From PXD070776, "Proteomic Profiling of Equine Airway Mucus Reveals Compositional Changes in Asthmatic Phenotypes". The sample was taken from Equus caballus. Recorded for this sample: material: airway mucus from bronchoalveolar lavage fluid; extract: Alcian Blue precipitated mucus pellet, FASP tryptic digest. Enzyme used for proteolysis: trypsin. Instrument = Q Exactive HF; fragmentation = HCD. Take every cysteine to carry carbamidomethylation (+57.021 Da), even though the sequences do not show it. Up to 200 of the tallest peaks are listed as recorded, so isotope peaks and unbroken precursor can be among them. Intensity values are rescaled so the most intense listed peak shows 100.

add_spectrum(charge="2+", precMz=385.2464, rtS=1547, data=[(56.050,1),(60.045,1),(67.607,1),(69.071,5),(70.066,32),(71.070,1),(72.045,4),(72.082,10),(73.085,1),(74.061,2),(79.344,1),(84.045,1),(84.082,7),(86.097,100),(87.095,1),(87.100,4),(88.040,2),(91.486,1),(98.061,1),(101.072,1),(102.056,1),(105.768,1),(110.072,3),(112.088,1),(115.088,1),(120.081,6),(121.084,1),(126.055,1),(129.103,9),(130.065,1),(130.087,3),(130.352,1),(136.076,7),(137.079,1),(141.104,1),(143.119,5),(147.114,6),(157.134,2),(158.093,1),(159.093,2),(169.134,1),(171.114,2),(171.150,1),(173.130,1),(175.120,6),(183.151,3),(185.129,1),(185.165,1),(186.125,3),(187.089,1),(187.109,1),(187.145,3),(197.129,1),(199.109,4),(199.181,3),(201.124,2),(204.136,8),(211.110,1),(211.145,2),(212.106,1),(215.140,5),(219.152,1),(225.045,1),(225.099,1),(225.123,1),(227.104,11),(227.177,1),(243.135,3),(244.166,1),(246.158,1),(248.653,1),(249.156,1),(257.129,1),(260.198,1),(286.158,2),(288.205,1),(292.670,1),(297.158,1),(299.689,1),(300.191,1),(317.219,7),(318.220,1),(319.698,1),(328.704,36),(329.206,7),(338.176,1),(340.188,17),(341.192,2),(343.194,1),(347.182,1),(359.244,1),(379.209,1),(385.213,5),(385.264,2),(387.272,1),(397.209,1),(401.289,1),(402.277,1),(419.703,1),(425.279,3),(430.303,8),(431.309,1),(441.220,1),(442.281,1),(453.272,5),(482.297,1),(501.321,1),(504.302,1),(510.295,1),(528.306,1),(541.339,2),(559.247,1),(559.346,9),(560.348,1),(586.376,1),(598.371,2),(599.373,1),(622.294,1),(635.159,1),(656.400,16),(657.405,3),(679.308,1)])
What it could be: {"IPELIGK": "very likely", "LPEILGK": "long shot"}
Mass alone cannot separate the I and L versions.
Modified residues: none
Calculated mass: 768.4745 Da
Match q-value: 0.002
Neutral mass: 768.478 Da
Residues whose order the peaks leave open: none
Assignments, assuming the first:
imm P 70.066
imm P isotope 71.070
imm E-H2O 84.045
imm K-NH3 84.082
imm L/I 86.097
imm L/I isotope 87.100
imm E 102.056
y1-H2O 129.103
y1-NH3 130.087
internal IG-CO 143.119
y1 147.114
internal IG 171.114
a2 183.151
y2-H2O 186.125
y2-NH3 187.109
internal PE-CO 199.109
internal LI-CO 199.181
y2 204.136
b2 211.145
internal EL-CO 215.140
internal EL-H2O 225.123
internal PE 227.104
internal LI 227.177
internal EL 243.135
y3 317.219
y3 isotope 318.220
y6-H2O^2+ 319.698
y6^2+ 328.704
y6^2+ isotope 329.206
b3 340.188
b3 isotope 341.192
a4 425.279
y4 430.303
y4 isotope 431.309
b4 453.272
internal PELIG 510.295
y5-H2O 541.339
y5 559.346
y5 isotope 560.348
y6 656.400
y6 isotope 657.405